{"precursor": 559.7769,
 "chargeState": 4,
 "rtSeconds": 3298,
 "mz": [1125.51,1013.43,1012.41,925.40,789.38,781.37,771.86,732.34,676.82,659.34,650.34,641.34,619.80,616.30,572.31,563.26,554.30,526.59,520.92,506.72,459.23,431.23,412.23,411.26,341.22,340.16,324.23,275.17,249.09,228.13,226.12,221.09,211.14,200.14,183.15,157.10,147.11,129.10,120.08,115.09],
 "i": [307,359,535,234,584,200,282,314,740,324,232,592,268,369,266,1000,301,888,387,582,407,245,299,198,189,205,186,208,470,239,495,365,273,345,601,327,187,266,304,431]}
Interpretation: M[Oxidation]TPILSPQNLLSC[Carbamidomethyl]DTHHQK
Certainty: firm
Mods: oxidation on M1 and carbamidomethylation on C13
Calculated mass: 2235.0776 Da
Bond coverage: 13 of 18
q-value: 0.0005
Cleavage: one end was not made by the enzyme
Residues whose order the peaks leave open: M1-T2, P3-I4, P7-Q8, C13-D14, T15-H16
Fragment ions: 129.10 y1-H2O | 147.11 y1 | 183.15 int PI-CO | 200.14 int NL-CO | 211.14 int PI | 221.09 a2 | 226.12 int PQ | 228.13 int NL | 249.09 b2 | 275.17 y2 | 324.23 int PIL | 340.16 int PQN | 341.22 int NLL | 411.26 int PILS | 412.23 y3 | 431.23 a4 | 459.23 b4 | 506.72 y8 2+ | 526.59 y13 3+ | 554.30 b5-H2O | 563.26 y9 2+ | 572.31 b5 | 619.80 y10 2+ | 641.34 b6-H2O | 650.34 y5 | 659.34 b6 | 676.82 y11 2+ | 732.34 y12-NH3 2+ | 789.38 y13 2+ | 925.40 y7 | 1125.51 y9

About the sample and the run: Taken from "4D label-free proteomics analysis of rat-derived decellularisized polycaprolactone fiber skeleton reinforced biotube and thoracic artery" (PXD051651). Species: Rattus norvegicus. Conditions of this sample: material: decellularized polycaprolactone fiber reinforced biotube. Enzymatic digestion was performed using trypsin. Setup: Orbitrap Fusion, HCD.